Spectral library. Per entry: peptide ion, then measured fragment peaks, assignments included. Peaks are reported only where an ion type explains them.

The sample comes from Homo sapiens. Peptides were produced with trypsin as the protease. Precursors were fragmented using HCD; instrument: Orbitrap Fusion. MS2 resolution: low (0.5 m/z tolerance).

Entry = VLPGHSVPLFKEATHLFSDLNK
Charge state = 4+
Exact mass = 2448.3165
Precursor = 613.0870
mz	Abund	ion
120.3	600	imm F
129.2	913	y1-H2O
147.1	306	y1
185.2	1000	a2
213.2	296	b2
261.2	285	y2
292.2	213	b3-H2O
357.2	469	y3-NH3
374.3	254	y3
489.4	182	y4
576.3	319	y5
587.5	462	y15³⁺
695.4	583	y18³⁺
701.7	425	y12²⁺
714.4	498	y19³⁺
723.5	586	y6
746.6	860	y20³⁺
775.7	453	y13²⁺
836.5	324	y7
880.8	843	y15²⁺
930.3	227	y16²⁺
973.8	447	y17²⁺
1047.5	172	b10
1048.5	133	b10 13C
1074.6	107	y9
1145.7	91	y10
1274.7	92	y11
1275.7	71	y11 13C
How sure: 99%

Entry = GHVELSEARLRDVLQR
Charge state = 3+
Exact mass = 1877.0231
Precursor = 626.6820
mz	Abund	ion
167.1	179	a2
175.1	227	y1
195.1	701	b2
286.1	80	y2-NH3
294.2	206	b3
423.2	126	b4
486.3	160	y12³⁺
515.4	257	y4
528.8	162	y8²⁺
564.0	271	y9²⁺
607.8	337	y15³⁺
621.1	1000	precursor-H2O³⁺
728.7	341	y12²⁺
788.6	263	b14²⁺
793.1	596	y13²⁺
842.7	472	y14²⁺
852.7	280	b15²⁺
How sure: 99%

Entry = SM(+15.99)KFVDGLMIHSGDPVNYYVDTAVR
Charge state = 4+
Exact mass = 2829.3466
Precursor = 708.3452
mz	Abund	ion
136.1	717	imm Y
173.1	90	y3²⁺ or b3-H2O²⁺
175.1	86	y1
235.2	126	b2
327.2	116	y3-H2O
345.2	94	y3
363.3	74	b3
446.3	320	y4
447.3	122	y4 13C
561.3	640	y5
562.4	193	y5 13C
660.4	789	y6
661.4	274	y6 13C
724.4	138	b6
768.1	1000	b14²⁺
816.5	298	b15²⁺
823.5	531	y7
824.5	234	y7 13C
923.2	599	b17²⁺
986.5	191	y8
1004.6	193	b18²⁺
1100.6	251	y9
1101.6	109	y9 13C
How sure: 95%

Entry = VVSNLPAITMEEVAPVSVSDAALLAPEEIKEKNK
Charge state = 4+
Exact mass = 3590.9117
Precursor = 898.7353
mz	Abund	ion
171.2	84	a2
199.1	70	b2
261.2	53	y2
383.2	57	b4-NH3
400.3	39	b4
496.3	62	b5-NH3
513.4	215	b5
514.4	73	b5 13C
558.0	67	y9²⁺
713.6	176	y20³⁺
794.5	95	b8
871.5	78	y7-NH3
878.7	151	y16²⁺
895.5	60	b9
971.8	231	y18²⁺
1069.9	1000	y20²⁺
1105.4	308	y21²⁺
1114.7	267	y9
1115.6	132	y9 13C
1155.0	149	y22²⁺
1185.7	221	y10
1284.7	109	b12
1285.7	60	b12 13C
1298.8	113	y11
1299.8	60	y11 13C
1411.9	39	y12
1413.0	36	y12 13C
How sure: 99%